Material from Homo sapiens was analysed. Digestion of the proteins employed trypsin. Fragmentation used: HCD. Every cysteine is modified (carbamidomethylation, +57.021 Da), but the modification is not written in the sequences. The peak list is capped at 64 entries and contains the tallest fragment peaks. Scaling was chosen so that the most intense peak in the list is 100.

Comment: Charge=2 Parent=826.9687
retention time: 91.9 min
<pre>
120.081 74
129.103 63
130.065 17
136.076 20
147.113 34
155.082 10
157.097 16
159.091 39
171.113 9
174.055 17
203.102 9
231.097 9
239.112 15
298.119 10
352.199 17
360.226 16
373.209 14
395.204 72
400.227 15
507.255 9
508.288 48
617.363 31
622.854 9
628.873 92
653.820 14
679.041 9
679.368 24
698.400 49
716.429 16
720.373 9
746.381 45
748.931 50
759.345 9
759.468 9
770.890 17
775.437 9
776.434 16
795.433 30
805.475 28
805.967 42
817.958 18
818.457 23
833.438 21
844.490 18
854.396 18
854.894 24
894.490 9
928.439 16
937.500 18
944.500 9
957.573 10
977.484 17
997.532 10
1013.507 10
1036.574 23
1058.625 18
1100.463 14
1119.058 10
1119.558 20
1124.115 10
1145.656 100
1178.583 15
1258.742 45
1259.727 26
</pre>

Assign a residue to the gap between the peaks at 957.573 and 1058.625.
The match is threonine (T): gap 101.052, residue mass 101.048.

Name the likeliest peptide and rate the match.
{"(+43.01)-ITHLSTLQVGSLNVK": 0.99}

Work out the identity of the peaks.
129.103: a1 | 147.113: y1 | 157.097: b1 | 239.112: int. TH | 352.199: int. THL | 360.226: y3 | 395.204: b3 | 508.288: b4 | 617.363: y6 | 698.400: y13++ | 716.429: y7 | 748.931: y14++ | 817.958: parent-H2O++ | 818.457: parent-NH3++ | 844.490: y8 | 937.500: b8 | 957.573: y9 | 1036.574: b9 | 1058.625: y10 | 1145.656: y11 | 1258.742: y12

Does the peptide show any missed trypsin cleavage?
None were missed.

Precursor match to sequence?
From the calculated m/z, 826.9701, an error of -1.7 ppm follows.

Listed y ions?
y1, y3, y6, y7, y8, y9, y10, y11, y12, y13 and y14.